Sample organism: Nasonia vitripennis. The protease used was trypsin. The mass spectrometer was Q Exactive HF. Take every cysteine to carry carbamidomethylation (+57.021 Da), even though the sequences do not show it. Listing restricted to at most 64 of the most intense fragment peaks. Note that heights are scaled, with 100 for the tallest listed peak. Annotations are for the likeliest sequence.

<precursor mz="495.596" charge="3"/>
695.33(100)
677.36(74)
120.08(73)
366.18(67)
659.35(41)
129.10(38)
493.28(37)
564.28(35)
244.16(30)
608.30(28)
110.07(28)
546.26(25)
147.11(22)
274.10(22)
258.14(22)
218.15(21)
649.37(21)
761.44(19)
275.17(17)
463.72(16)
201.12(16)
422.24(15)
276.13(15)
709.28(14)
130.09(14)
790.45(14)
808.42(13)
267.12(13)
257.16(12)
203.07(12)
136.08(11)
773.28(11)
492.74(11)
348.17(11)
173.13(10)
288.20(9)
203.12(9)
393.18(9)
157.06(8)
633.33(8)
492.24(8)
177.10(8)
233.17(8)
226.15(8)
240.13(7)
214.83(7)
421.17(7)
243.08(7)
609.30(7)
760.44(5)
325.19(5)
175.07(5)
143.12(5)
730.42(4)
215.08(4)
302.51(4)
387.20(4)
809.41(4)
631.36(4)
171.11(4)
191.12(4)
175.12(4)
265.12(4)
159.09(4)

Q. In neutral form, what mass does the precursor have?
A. It is 1483.766 Da, since (m/z − 1.00728) × 3 gives that value.

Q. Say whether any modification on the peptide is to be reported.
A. None to report.

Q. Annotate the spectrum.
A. 695.33 (y6) | 677.36 (b6) | 120.08 (imm F) | 366.18 (b3) | 659.35 (b6-H2O) | 129.10 (y1-H2O) | 493.28 (y4) | 564.28 (b5) | 608.30 (y5) | 110.07 (imm H) | 546.26 (b5-H2O) | 147.11 (y1) | 274.10 (int. SDA) | 258.14 (y2-NH3) | 649.37 (a6) | 275.17 (y2) | 201.12 (a2) | 422.24 (y3) | 276.13 (int. FQ) | 130.09 (y1-NH3) | 790.45 (b7) | 808.42 (y7) | 257.16 (y2-H2O) | 203.07 (int. SD) | 348.17 (y6++) | 421.17 (int. SDAF) | 175.07 (int. SD-CO)

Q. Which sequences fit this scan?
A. DIHPTLISDAFQK (secure)

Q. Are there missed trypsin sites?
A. Zero missed sites.

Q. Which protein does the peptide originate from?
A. T-complex protein 1 subunit delta (100118805, A0A7M7G3I7), residues 117 to 129.